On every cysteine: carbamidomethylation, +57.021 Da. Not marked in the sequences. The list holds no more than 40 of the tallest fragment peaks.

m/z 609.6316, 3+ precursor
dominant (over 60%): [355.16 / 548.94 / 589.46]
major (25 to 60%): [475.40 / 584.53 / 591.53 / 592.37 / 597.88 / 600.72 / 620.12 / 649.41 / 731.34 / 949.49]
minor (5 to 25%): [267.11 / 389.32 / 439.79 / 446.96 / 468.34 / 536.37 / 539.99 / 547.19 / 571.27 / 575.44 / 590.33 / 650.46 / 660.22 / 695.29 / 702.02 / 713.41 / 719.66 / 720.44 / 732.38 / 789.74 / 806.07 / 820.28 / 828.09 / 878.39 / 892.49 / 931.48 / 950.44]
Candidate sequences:
1) ATSEAEAAFGN(deam)GALFLEK - 0.98
Elemental formula: C81H123N19O29; Monoisotopic mass: 1825.8734 Da; Explained intensity: 60%; Cleavages seen: 9 of 17; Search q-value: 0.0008
Marked peaks:
| m/z | ion |
|---|---|
| 439.79 | b9++ |
| 446.96 | y8++ |
| 468.34 | b10++ |
| 475.40 | y9++ |
| 536.37 | y4 |
| 539.99 | y10-H2O++ |
| 548.94 | y10++ |
| 571.27 | b6-H2O |
| 575.44 | y11-H2O++ |
| 584.53 | y11++ |
| 620.12 | y12++ |
| 649.41 | y5 |
| 650.46 | y5 iso1 |
| 660.22 | b7 |
| 713.41 | b8-H2O |
| 720.44 | y6 |
| 731.34 | b8 |
| 732.38 | b8 iso1 |
| 828.09 | y16++ |
| 878.39 | b9 or y17++ |
| 892.49 | y8 |
| 931.48 | y9-H2O |
| 949.49 | y9 |
| 950.44 | y9 iso1 |

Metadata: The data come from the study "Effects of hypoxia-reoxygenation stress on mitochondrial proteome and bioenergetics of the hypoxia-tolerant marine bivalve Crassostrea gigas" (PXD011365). Derived from Magallana gigas. Conditions of this sample: material: gill mitochondria; extract: phosphoprotein-enriched mitochondrial proteins. The digest was prepared with trypsin. Fragmentation used: CID. Fragments were measured at unit resolution, so match them within 0.5 m/z.